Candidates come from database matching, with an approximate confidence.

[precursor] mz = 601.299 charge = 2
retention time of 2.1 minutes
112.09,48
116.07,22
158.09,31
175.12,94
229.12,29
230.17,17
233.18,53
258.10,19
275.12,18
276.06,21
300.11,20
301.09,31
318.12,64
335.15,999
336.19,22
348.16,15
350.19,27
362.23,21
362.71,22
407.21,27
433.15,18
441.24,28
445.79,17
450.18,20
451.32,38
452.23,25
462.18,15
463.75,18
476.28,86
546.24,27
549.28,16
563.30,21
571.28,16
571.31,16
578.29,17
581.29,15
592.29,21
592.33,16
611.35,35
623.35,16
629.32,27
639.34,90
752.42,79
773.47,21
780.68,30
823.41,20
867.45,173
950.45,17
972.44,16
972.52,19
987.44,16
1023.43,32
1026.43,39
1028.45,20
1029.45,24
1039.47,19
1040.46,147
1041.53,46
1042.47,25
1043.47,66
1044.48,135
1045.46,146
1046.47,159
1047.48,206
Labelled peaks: {"y(2)": 335.15, "b(5)": 867.45, "y(1)": 175.12, "b(3)": 639.34, "b(2)": 476.28, "b(4)": 752.42, "y(2)-NH3": 318.12, "immonium R-NH3": 112.09, "a(3)": 611.35, "y(1)-NH3": 158.09, "int. LD": 229.12, "y(4)-NH3": 546.24, "b(1)": 362.23, "int. DC[Carbamidomethyl]": 276.06, "precursor-H2O^2": 592.29, "y(3)": 450.18, "y(3)-NH3": 433.15}
Ranked matches:
- [TMTpro]-GNYLDC[Carbamidomethyl]R [0.95]
Molecular formula: C44[13C]7H81N13[15N]2O16S; Monoisotopic mass: 1200.5882 Da; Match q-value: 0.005; Organism: Homo sapiens; Neutral mass: 1200.583 Da; Order not fixed by the main ion series: none

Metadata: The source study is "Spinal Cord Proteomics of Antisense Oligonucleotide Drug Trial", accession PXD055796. Organism: Homo sapiens. The sample: run type: fraction series; material: spinal cord tissue; extract: high-pH reversed-phase peptide fraction; fraction: 60. Digested with trypsin. Data were collected with HCD fragmentation on Orbitrap Astral.